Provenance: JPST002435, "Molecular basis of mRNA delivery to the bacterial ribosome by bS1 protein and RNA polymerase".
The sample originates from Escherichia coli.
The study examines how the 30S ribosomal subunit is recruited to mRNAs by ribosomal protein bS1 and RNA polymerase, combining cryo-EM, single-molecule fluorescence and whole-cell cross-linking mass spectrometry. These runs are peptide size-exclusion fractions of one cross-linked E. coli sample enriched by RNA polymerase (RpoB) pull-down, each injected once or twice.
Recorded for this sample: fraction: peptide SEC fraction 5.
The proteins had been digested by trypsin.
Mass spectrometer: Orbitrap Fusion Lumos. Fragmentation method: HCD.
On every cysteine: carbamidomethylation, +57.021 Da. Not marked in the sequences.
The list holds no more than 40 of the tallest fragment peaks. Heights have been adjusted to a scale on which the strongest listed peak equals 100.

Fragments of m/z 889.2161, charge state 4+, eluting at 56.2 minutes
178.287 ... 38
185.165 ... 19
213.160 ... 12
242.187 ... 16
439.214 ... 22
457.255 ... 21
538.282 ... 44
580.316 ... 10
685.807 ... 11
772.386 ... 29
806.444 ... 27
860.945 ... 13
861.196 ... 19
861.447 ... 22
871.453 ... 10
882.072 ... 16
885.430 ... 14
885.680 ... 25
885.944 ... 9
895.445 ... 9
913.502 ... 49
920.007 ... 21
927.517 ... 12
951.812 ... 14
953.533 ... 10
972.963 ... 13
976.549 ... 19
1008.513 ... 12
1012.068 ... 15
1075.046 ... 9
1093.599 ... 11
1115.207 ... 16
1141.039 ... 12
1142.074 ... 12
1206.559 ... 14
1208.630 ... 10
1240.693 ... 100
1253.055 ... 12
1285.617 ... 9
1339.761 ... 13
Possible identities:
1) LPLGNATQVQHLSDLLNMSDVVSLHVPENPSTK (toss-up, 60%)
2) other (toss-up, 40%)
Observed mass: 3552.835 Da
Assigned peaks: 580.316 is b11^2+, 772.386 is y7, 860.945 is y32^4+, 861.196 is y32^4+ iso1, 861.447 is y32^4+ iso2, 871.453 is y8, 1008.513 is y9, 1208.630 is y11